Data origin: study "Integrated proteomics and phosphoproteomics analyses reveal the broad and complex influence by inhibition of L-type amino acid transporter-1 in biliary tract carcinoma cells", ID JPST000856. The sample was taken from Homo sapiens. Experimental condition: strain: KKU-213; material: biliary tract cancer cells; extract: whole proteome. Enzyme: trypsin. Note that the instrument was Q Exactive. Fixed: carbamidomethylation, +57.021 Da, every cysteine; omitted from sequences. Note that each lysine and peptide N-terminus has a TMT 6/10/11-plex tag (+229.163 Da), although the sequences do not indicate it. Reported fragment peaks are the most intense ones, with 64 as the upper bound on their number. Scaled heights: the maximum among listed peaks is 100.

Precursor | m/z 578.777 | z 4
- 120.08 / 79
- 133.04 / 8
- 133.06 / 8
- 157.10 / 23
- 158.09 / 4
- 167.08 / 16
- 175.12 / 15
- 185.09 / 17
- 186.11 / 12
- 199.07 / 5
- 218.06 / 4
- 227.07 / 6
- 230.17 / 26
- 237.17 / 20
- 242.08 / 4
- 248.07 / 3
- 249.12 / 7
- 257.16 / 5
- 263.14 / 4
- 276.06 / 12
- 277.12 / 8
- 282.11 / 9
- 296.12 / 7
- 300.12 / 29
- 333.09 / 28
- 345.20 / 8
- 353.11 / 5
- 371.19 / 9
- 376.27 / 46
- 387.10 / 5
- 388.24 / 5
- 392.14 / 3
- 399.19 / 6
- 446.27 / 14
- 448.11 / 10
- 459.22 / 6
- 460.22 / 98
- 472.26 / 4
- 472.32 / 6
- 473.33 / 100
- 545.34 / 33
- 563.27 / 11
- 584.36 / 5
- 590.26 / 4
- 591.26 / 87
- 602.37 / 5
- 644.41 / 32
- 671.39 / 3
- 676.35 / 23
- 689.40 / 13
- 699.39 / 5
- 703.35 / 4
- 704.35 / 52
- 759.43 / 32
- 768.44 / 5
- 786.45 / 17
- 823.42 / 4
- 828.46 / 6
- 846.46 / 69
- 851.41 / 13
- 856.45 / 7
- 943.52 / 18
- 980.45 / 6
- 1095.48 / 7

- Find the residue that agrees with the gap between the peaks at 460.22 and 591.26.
  The match is methionine (M): gap 131.04, residue mass 131.04.

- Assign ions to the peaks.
  m/z 376.27: y1
m/z 473.33: y2
m/z 237.17: y2^2
m/z 602.37: y3
m/z 689.40: y4
m/z 786.45: y5
m/z 345.20: b1
m/z 460.22: b2
m/z 591.26: b3
m/z 704.35: b4
m/z 851.41: b5
m/z 980.45: b6
m/z 1095.48: b7
m/z 584.36: y3-H2O
m/z 671.39: y4-H2O
m/z 768.44: y5-H2O
m/z 563.27: a3
m/z 676.35: a4
m/z 823.42: a5
m/z 157.10: PS-CO internal
m/z 167.08: PS-H2O internal
m/z 185.09: PS internal
m/z 218.06: CG internal
m/z 248.07: DC-CO internal
m/z 249.12: FE-CO internal
m/z 276.06: DC internal
m/z 277.12: FE internal
m/z 333.09: DCG internal
m/z 392.14: FED internal
m/z 399.19: DVPS internal
m/z 448.11: DCGD internal
m/z 120.08: F immonium
m/z 133.04: C(cam) immonium
m/z 230.17: intact tag

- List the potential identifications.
  DDMIFEDCGDVPSEPK, 99%

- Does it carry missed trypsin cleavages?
  None present.

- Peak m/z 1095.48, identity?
  mz=1095.48; ion=b7; description=the first 7 residues (DDMIFED), charge 1+

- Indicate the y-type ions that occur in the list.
  y1, y2, y3, y4 and y5.

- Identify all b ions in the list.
  b1, b2, b3, b4, b5, b6 and b7.